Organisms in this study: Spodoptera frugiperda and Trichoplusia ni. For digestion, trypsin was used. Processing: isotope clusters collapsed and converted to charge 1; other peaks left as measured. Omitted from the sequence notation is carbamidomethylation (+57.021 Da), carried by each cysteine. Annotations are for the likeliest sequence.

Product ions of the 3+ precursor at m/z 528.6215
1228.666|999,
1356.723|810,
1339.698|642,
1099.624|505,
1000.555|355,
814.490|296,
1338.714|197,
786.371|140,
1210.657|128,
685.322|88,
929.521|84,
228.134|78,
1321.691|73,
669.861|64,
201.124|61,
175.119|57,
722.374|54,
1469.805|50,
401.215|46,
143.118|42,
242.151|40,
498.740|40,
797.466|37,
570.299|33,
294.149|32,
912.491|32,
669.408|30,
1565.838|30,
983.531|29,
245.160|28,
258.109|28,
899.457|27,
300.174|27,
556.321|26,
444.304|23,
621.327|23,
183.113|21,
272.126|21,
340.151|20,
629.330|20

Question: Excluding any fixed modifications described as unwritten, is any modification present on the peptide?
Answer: Modifications to report: none.

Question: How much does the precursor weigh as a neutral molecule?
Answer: 1582.843 Da, which is the difference m/z − 1.00728 multiplied by 3.

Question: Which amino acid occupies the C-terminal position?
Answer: Arginine, i.e. R.

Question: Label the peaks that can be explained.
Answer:
y1: 175.119
y3: 444.304
y6: 814.490
y7: 929.521
y8: 1000.555
y9: 1099.624
y10: 1228.666
y11: 1356.723
y12: 1469.805
b3: 228.134
y4-NH3: 556.321
y5-NH3: 669.408
y6-NH3: 797.466
y7-NH3: 912.491
y8-NH3: 983.531
y10-H2O: 1210.657
y11-H2O: 1338.714
y11-NH3: 1339.698
y11-H2O^2+: 669.861
internal LQ: 242.151
internal QE: 258.109

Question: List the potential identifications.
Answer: GGLQEVADQLELRR
Estimated confidence: near certain, 99%

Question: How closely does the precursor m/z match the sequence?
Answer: The m/z should be 528.6215 in theory, so the error is 0.0 ppm.

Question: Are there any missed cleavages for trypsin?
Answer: Total missed: 1 (after R13).

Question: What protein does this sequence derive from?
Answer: poly(A)-specific ribonuclease (SFRICE_021919, A0A2H1VS46, Spodoptera frugiperda), residues 217 to 230 (not unique: other genes encoding it, 4).

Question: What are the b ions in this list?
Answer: b3.